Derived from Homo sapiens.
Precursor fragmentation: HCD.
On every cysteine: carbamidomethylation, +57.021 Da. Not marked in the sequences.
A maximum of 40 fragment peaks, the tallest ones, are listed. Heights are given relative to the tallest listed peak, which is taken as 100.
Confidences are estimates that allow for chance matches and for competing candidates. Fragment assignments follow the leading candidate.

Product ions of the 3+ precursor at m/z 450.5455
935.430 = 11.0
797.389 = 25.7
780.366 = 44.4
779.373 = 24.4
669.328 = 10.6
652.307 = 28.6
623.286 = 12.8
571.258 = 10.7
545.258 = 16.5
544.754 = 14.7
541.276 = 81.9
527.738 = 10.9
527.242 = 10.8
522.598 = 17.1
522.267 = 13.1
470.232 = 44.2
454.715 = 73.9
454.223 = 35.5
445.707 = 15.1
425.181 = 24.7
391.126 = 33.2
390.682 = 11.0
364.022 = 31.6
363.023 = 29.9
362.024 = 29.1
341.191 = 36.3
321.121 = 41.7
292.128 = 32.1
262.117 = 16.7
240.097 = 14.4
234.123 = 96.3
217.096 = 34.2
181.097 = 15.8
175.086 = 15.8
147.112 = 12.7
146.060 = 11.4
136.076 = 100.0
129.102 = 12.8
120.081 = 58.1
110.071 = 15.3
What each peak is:
y1	147.112
y3	341.191
y4	470.232
y5	541.276
y6	669.328
y7	797.389
y9++	544.754
b2	262.117
b3	425.181
y1-H2O	129.102
y6-NH3	652.307
y7-H2O	779.373
y7-NH3	780.366
y7-NH3++	390.682
y8-H2O++	454.223
y8-NH3++	454.715
a2	234.123
int(YQ)	292.128
H immonium	110.071
F immonium	120.081
Y immonium	136.076
y9++ M+1	545.258
Sequence: NFYQQQAEGHK
Probability correct: 0.99
Monoisotopic mass: 1348.6160 Da | Error: -1.0 ppm | Neutral mass: 1348.615 Da | Residues the ladder does not order: N1-F2, G9-H10